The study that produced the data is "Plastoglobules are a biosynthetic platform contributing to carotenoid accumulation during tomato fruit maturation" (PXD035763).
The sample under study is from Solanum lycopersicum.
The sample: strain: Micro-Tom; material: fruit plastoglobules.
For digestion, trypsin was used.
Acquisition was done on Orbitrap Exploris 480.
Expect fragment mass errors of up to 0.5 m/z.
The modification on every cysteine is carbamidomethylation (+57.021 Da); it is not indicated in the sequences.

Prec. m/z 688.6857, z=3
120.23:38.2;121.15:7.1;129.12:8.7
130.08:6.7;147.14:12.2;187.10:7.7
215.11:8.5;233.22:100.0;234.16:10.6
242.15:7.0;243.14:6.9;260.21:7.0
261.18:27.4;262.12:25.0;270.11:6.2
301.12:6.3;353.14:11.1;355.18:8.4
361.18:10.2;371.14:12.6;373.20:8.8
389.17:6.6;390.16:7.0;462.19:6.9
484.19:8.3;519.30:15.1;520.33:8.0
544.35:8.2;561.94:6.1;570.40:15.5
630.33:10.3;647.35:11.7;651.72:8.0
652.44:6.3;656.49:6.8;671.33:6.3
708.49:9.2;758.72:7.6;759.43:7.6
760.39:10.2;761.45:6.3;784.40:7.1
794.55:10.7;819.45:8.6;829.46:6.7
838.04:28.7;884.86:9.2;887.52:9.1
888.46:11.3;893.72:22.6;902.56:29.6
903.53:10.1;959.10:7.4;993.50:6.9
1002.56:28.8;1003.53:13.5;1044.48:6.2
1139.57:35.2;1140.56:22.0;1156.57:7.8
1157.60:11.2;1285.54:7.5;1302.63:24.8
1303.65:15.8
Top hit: FLESATIYHNQLQGTVDK
Chance of being right: 0.99
PTMs: none
Molecular formula: C92H142N24O30
Calculated monoisotopic mass: 2063.0324 Da
Precursor mass error: +1.4 ppm
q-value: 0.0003
Protein match: Uncharacterized protein (LOC101247450, A0A3Q7HSI3)
Species: Solanum lycopersicum
Identified fragments:
imm F: 120.23
y1-H2O: 129.12
y1: 147.14
a2: 233.22
y5++: 260.21
b2: 261.18
y2: 262.12
y3: 361.18
b3: 390.16
y4: 462.19
y5: 519.30
y10++: 570.40
y6-NH3: 630.33
y6: 647.35
y11++: 651.72
y12++: 708.49
y7: 760.39
y7 13C: 761.45
y14++: 794.55
y15++: 838.04
y8: 888.46
y16++: 902.56
y17++: 959.10
y9: 1002.56
y9 13C: 1003.53
b9-H2O: 1044.48
y10: 1139.57
y10 13C: 1140.56
y11: 1302.63
y11 13C: 1303.65